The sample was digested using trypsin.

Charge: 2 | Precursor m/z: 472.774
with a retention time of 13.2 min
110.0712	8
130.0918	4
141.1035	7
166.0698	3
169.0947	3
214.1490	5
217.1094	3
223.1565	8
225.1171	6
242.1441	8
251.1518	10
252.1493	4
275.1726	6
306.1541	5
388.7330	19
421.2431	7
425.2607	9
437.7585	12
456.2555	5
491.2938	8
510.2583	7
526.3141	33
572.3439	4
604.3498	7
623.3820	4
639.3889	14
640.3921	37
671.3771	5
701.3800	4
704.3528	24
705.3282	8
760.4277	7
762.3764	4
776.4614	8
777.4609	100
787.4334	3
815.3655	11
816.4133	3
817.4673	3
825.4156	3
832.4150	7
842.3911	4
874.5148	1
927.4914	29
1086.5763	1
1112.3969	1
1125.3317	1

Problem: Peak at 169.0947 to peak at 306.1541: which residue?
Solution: That is a gap of 137.0594, so it matches histidine (H) (residue mass 137.0589).

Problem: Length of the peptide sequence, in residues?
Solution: It contains 8 residues.

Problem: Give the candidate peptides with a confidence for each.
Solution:
* APHLTHLR (prob. 99%)

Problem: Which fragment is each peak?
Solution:
- immonium H, 110.0712
- a2, 141.1035
- b2, 169.0947
- b3, 306.1541
- y6++, 388.7330
- y3, 425.2607
- y4, 526.3141
- y5, 639.3889
- y6, 776.4614

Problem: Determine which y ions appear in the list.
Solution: y3, y4, y5 and y6.

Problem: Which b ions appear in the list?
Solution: b2 and b3.

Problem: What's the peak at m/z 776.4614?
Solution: m/z 776.4614 is identified as y6, representing the last 6 residues (HLTHLR), charge 1+.

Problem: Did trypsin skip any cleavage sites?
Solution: Count: 0.